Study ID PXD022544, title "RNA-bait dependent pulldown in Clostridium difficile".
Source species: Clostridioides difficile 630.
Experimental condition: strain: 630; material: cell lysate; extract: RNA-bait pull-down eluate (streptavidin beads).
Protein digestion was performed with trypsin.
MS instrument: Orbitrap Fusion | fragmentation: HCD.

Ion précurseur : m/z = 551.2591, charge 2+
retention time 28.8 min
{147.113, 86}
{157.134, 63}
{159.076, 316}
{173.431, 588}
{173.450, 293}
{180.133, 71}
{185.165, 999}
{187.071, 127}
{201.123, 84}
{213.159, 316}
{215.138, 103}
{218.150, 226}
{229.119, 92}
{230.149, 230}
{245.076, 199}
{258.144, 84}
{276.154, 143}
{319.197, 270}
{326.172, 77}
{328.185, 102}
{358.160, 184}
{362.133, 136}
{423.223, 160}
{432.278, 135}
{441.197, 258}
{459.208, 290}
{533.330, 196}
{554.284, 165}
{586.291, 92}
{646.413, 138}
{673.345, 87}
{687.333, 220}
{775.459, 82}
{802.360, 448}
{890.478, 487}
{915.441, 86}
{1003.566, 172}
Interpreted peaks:
  147.11 y1 +K
  276.15 y2 +E
  423.22 y3 +F
  586.29 y4 +Y
  687.33 y5 +T
  802.36 y6 +D
  915.44 y7 +I
  187.07 b2 +DA
  258.14 y2-H2O
  159.08 a2
Hits:
1. DAIDTYFEK [0.99]
Precursor mass error: +0.9 ppm; Explained intensity: 23%; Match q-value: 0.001; Protein's organism: Clostridioides difficile